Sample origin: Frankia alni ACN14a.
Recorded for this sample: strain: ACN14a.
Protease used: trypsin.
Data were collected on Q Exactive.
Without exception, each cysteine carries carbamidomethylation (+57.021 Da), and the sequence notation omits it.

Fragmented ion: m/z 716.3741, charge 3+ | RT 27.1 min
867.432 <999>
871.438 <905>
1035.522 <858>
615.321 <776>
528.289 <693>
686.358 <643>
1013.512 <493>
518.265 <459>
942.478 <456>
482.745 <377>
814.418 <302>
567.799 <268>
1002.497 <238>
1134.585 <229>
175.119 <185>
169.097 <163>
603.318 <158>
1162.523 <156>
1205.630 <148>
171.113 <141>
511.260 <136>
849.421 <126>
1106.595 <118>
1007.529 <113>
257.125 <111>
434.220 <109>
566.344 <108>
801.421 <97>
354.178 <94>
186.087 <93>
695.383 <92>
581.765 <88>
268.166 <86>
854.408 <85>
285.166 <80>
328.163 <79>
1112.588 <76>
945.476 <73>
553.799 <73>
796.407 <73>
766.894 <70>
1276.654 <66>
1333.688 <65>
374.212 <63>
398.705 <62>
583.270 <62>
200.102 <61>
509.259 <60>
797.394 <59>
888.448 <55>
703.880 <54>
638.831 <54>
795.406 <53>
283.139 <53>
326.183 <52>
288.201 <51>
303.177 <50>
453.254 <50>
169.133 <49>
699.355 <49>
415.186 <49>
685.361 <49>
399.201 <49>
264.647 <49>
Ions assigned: 175.12 (y1 +R) | 303.18 (y2 +Q) | 374.21 (y3 +A) | 528.29 (y5 +PG) | 264.65 (y5++) | 615.32 (y6 +S) | 686.36 (y7 +A) | 814.42 (y8 +Q) | 871.44 (y9 +G) | 942.48 (y10 +A) | 1013.51 (y11 +A) | 1112.59 (y12 +V) | 285.17 (b2 +RQ) | 453.25 (b4 +PA) | 566.34 (b5 +L) | 695.38 (b6 +E) | 867.43 (b8 +GD) | 434.22 (b8++) | 482.75 (b9++ +P) | 1035.52 (b10 +A) | 518.27 (b10++) | 1134.59 (b11 +V) | 567.80 (b11++) | 1205.63 (b12 +A) | 603.32 (b12++) | 1276.65 (b13 +A) | 638.83 (b13++) | 1333.69 (b14 +G) | 766.89 (b16++ +QA) | 511.26 (y5-NH3) | 796.41 (y8-H2O) | 797.39 (y8-NH3) | 398.71 (y8-H2O++) | 399.20 (y8-NH3++) | 854.41 (y9-NH3) | 849.42 (b8-H2O) | 509.26 (b10-H2O++) | 1007.53 (a10) | 1106.60 (a11) | 169.10 (internal-PA) | 171.11 (internal-AV) | 186.09 (internal-GQ) | 200.10 (internal-QA) | 257.13 (internal-AGQ) | 268.17 (internal-PAV) | 328.16 (internal-AAGQ) | 354.18 (internal-PGAQ) | 415.19 (internal-LEGD) | 583.27 (internal-PALEGD)
Proposed peptides: {"RQPALEGDPAVAAGQASPGAQR": "90%"}
Modified residues: none
Formula: C89H147N31O31
Monoisotopic mass: 2146.0879 Da
Precursor mass error: +5.8 ppm
Intensity explained: 90%
Species: Frankia alni
Neutral mass: 2146.100 Da